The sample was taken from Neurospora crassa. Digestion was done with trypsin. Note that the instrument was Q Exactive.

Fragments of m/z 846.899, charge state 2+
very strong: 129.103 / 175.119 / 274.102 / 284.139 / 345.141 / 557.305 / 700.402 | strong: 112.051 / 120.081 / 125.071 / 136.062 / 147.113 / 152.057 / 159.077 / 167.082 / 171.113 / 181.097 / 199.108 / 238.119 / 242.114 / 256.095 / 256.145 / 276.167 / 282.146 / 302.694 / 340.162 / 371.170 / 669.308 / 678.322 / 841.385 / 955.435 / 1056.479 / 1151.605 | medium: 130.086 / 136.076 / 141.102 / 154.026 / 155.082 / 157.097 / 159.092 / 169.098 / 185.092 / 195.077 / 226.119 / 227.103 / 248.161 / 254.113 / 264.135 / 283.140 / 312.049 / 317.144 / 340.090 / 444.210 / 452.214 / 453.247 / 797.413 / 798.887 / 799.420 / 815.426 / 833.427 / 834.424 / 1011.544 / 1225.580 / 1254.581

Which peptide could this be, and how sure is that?
#1 ASDAVAS[Phospho]PVDPNQITK: firm, 99%

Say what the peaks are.
  129.103 y1-18
  130.086 y1-17
  147.113 y1
  159.077 b2
  248.161 y2
  256.095 b3-18
  274.102 b3
  317.144 a4
  340.162 PNQ internal
  345.141 b4
  444.210 b5
  453.247 PNQI internal
  700.402 y6
  797.413 y7-18
  815.426 y7
  1011.544 y9
  1151.605 y11-98

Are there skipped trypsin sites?
The peptide contains none.

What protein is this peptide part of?
Ribosomal L1 domain-containing protein 1 (NCU11321, A7UWT0), residues 10 to 25.

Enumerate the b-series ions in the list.
b2, b3, b4 and b5.

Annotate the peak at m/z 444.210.
m/z: 444.210 | Ion: b5 | Description: the first 5 residues (ASDAV), charge 1+